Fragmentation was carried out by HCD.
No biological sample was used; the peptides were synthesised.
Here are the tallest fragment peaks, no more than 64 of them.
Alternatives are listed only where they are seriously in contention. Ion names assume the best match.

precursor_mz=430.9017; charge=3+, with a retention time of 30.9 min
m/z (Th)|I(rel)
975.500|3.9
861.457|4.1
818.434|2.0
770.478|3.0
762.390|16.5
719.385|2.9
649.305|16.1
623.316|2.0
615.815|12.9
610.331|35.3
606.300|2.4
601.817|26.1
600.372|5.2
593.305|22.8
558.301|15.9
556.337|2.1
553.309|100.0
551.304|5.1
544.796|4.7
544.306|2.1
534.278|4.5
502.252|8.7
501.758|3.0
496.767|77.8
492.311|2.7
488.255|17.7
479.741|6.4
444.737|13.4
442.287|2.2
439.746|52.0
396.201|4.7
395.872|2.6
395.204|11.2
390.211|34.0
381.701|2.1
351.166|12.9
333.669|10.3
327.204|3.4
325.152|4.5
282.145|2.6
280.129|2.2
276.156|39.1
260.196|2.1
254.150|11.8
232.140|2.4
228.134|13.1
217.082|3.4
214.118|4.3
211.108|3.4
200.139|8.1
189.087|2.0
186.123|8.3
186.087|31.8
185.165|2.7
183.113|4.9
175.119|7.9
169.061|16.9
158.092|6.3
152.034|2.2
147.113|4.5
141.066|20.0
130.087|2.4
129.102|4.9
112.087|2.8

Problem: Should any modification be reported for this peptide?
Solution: None.

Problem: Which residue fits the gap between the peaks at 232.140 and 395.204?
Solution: The spacing comes out at 163.064. That corresponds to tyrosine (Y), residue mass 163.063.

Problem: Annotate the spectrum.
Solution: 175.119 y1; 232.140 y2; 395.204 y3; 551.304 y4; 276.156 y4 2+; 333.669 y5 2+; 390.211 y6 2+; 439.746 y7 2+; 496.767 y8 2+; 553.309 y9 2+; 610.331 y10 2+; 186.087 b2; 534.278 y4-NH3; 649.305 y5-NH3; 762.390 y6-NH3; 381.701 y6-NH3 2+; 861.457 y7-NH3; 975.500 y8-NH3; 488.255 y8-NH3 2+; 544.306 y9-H2O 2+; 544.796 y9-NH3 2+; 601.817 y10-NH3 2+; 169.061 b2-NH3; 282.145 b3-NH3; 158.092 a2; 186.123 NV-CO internal; 200.139 NL-CO internal; 214.118 NV internal; 228.134 NL internal; 327.204 LNV internal; 112.087 immonium R-NH3

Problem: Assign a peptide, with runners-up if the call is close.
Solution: ANLNVLDRYGR
How sure: 0.99
Also possible: nothing close

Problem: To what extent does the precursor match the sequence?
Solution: Calc. m/z 430.9020, error -0.6 ppm.

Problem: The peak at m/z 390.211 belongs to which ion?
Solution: m/z 390.211 is identified as y6 2+, representing the last 6 residues (LDRYGR), charge 2+.

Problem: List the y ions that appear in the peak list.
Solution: y1, y2, y3, y4, y5, y6, y7, y8, y9 and y10.